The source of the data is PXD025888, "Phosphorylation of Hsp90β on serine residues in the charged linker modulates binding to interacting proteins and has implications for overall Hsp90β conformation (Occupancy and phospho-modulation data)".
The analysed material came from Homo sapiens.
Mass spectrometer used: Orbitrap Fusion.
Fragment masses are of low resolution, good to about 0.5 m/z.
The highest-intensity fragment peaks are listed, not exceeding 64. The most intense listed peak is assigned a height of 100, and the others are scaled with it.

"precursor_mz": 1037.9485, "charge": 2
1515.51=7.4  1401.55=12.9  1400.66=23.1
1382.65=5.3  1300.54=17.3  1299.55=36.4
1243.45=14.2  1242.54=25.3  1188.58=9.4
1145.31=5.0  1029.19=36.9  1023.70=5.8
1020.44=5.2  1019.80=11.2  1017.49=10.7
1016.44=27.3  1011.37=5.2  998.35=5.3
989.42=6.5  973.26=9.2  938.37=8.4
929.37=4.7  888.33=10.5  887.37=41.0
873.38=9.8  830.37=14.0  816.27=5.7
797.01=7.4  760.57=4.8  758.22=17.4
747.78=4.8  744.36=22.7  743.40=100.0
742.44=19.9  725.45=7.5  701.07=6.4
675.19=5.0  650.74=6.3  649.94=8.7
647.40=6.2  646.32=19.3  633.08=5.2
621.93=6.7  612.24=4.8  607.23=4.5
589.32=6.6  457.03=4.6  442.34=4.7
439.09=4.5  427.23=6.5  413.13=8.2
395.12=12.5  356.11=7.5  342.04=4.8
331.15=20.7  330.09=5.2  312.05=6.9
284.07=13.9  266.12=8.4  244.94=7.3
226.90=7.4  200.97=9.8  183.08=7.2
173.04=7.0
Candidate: EAEDDDTGPEEGSPPK(+8)EEK(+8)
Assignment confidence: 99%
Lower-ranked matches: nothing close
Mods: a heavy SILAC label on K16 and a heavy SILAC label on K19
Chemical formula: C71[13C]12H127N17[15N]4O40
Monoisotopic mass: 2073.8833 Da
Error: -0.4 ppm
Explained intensity: 74%
Source protein: Trans-Golgi network integral membrane protein 2 (TGOLN2, O43493)
Species: Homo sapiens
Order taken from the database: P9-E10, P15-K16, E18-K19
Interpreted peaks:
mz,ion
173.04,a2
183.08,b2-H2O
200.97,b2
266.12,y2-H2O
284.07,y2
312.05,b3-H2O
330.09,b3
395.12,y3-H2O
413.13,y3
621.93,y11(2+)
646.32,y5
647.40,y5+i
675.19,b6
725.45,y6-H2O
743.40,y6
744.36,y6+i
758.22,b7-H2O
830.37,y7
873.38,y16(2+)
887.37,y8
888.33,y8+i
938.37,y17(2+)
973.26,y18(2+)
998.35,y9-H2O
1016.44,y9
1017.49,y9+i
1029.19,parent-H2O(2+)
1242.54,y11
1243.45,y11+i
1299.55,y12
1300.54,y12+i
1382.65,y13-H2O
1400.66,y13
1401.55,y13+i
1515.51,y14